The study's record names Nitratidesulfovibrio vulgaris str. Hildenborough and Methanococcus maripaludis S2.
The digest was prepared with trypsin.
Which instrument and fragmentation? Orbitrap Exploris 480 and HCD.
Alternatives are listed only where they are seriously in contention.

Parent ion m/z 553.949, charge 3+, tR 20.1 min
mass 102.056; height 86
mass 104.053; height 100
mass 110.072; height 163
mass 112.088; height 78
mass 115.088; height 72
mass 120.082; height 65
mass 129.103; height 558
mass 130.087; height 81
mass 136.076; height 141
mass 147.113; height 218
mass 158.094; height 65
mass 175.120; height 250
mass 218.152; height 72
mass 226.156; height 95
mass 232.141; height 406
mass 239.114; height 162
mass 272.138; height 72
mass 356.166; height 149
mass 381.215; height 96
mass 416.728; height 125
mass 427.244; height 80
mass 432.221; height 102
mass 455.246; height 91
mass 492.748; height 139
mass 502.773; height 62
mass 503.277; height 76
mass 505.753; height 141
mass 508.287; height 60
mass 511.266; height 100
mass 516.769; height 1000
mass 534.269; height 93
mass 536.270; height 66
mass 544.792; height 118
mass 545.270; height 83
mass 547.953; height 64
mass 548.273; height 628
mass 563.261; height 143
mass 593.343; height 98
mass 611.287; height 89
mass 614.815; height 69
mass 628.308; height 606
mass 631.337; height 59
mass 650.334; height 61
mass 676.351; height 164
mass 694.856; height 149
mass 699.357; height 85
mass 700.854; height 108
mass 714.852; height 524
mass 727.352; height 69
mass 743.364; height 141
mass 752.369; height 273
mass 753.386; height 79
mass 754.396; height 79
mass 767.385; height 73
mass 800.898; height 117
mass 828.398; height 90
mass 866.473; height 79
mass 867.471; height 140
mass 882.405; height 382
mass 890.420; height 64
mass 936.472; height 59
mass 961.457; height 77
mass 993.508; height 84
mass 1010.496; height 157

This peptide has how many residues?
Residue count: 14.

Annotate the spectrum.
imm(E) at 102.056, imm(M) at 104.053, imm(R-NH3) at 112.088, y1-NH3 at 158.094, y1 at 175.120, y2 at 232.141, b2 at 272.138, y7 2+ at 416.728, y4 at 432.221, b8 2+ at 492.748, y9 2+ at 516.769, precursor-H2O 3+ at 547.953, precursor-NH3 3+ at 548.273, y5 at 563.261, b5-NH3 at 611.287, b10 2+ at 614.815, b5 at 628.308, b11 2+ at 650.334, y6 at 676.351, y12 2+ at 694.856, b12 2+ at 714.852, b13 2+ at 743.364, y13 2+ at 752.369, b7 at 828.398

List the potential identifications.
* RDQLDAERIMAEGR: 99%

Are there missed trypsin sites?
The missed-cleavage count is 2, with no cut after R1 and R8.

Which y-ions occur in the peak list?
y1, y2, y4, y5, y6, y7, y9, y12 and y13.

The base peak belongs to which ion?
The peak at m/z 516.769 is assigned to y9 2+, which represents the last 9 residues (AERIMAEGR), charge 2+.